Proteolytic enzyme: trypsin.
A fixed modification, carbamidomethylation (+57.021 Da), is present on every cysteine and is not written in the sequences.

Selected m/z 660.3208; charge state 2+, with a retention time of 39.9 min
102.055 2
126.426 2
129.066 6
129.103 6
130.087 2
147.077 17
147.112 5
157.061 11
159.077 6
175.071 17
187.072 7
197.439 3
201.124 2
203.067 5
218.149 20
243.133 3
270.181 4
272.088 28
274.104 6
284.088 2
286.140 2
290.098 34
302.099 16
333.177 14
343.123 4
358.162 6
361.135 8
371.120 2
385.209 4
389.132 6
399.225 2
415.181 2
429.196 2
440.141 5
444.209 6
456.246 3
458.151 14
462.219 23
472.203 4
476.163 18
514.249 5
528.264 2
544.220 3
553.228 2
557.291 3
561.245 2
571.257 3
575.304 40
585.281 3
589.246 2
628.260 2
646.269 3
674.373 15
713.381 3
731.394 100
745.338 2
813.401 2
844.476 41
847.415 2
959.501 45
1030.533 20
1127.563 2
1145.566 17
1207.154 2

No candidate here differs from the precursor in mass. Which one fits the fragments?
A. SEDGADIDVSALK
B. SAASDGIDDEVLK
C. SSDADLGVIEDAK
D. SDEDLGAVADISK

SSDADLGVIEDAK, listed as C. b and y ion matches: 2 for A, 2 for B, 18 for C and 2 for D.

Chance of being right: 99%
Matched peaks: 147.112: y1 | 218.149: y2 | 333.177: y3 | 462.219: y4 | 575.304: y5 | 674.373: y6 | 731.394: y7 | 844.476: y8 | 959.501: y9 | 1030.533: y10 | 1145.566: y11 | 175.071: b2 | 290.098: b3 | 361.135: b4 | 476.163: b5 | 589.246: b6 | 646.269: b7 | 745.338: b8 | 129.103: y1-H2O | 130.087: y1-NH3 | 201.124: y2-NH3 | 444.209: y4-H2O | 557.291: y5-H2O | 713.381: y7-H2O | 1127.563: y11-H2O | 157.061: b2-H2O | 272.088: b3-H2O | 343.123: b4-H2O | 458.151: b5-H2O | 628.260: b7-H2O | 147.077: a2 | 159.077: int. DA-CO | 187.072: int. DA | 203.067: int. SD | 243.133: int. IE | 270.181: int. LGV | 274.104: int. SDA | 286.140: int. DLG | 302.099: int. DAD | 358.162: int. IED | 385.209: int. DLGV | 389.132: int. SDAD | 399.225: int. GVIE | 415.181: int. DADL | 429.196: int. IEDA | 102.055: imm. E